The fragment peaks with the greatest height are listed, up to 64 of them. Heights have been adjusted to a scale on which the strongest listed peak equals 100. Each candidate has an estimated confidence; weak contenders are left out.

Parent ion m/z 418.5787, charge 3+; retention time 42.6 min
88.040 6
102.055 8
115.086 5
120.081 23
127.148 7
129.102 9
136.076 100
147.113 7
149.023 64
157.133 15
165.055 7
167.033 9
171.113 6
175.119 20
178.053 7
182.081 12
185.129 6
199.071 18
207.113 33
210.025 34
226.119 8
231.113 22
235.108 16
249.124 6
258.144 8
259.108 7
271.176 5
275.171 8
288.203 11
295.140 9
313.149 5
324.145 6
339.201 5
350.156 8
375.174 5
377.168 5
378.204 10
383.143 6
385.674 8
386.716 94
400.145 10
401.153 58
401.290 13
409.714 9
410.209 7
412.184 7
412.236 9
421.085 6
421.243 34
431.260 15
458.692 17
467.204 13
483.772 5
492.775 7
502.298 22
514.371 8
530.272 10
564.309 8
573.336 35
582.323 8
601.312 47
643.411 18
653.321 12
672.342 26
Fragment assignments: {"129.102": "y1-H2O+", "147.113": "y1+", "171.113": "b2+", "258.144": "y2-NH3+", "275.171": "y2+", "431.260": "y4+", "483.772": "y11-H2O++", "492.775": "y11++", "502.298": "y5+", "564.309": "b7-H2O+", "573.336": "y6+", "582.323": "b7+"}
Suggested sequence: LGVPGASVAAGVQK (good, 90%)
PTMs: none | Molecular formula: C55H96N16O17 | Calculated monoisotopic mass: 1252.7139 Da | Share of listed intensity explained: 13% | Backbone bonds with an ion: 8 of 13 | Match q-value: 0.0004 | Source protein: C-phycocyanin beta subunit (cpcB, Q54714) | Observed mass: 1252.714 Da | Cleavage: one end was not made by the enzyme

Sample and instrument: Taxonomy: Synechocystis sp. PCC 6803 substr. GT-S. Experimental condition: treatment: BS3 chemical cross-linking. The digestion used trypsin. The peptides were measured on Q Exactive HF.